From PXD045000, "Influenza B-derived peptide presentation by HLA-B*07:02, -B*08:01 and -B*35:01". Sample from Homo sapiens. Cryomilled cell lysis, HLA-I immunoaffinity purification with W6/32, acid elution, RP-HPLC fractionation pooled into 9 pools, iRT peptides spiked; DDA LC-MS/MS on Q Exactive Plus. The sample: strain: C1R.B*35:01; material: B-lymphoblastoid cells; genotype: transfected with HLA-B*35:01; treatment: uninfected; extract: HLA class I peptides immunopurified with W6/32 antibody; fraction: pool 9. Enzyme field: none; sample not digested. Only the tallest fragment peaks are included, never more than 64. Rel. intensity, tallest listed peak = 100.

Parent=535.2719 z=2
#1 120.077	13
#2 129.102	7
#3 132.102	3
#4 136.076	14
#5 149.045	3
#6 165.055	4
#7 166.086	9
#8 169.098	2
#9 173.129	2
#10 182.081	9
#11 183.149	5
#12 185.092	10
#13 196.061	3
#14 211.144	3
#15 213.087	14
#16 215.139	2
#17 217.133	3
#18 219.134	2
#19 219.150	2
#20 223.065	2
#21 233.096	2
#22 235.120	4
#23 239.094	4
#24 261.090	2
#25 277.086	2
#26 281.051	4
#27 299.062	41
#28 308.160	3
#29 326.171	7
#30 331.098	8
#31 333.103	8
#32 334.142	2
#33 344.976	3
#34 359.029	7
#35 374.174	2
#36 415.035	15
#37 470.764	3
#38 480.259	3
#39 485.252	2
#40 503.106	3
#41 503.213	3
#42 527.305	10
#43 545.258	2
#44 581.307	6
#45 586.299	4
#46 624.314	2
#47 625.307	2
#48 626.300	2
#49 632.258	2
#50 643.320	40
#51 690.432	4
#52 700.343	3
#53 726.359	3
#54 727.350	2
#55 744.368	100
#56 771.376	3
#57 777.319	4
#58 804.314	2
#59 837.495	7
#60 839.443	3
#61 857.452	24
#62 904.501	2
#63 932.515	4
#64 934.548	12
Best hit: DPITGTFRY (99%)
Modifications: none
Elemental formula: C49H72N12O15
Calculated mass: 1068.5240 Da
Mass error: +4.9 ppm
Share of listed intensity explained: 51%
Cleavages seen: 6 of 8
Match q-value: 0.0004
From protein: Ubiquitin carboxyl-terminal hydrolase 8 (USP8, P40818)
Location: 660-668
Protein's organism: Homo sapiens
Order not shown by the fragments: D1-P2, F7-R8
Assigned peaks:
182.081	y1 +Y
485.252	y3 +FR
586.299	y4 +T
643.320	y5 +G
744.368	y6 +T
857.452	y7 +I
213.087	b2 +DP
326.171	b3 +I
625.307	y5-H2O
626.300	y5-NH3
726.359	y6-H2O
839.443	y7-H2O
308.160	b3-H2O
185.092	a2
183.149	int. PI-CO
211.144	int. PI
215.139	int. IT
136.076	Imm-Y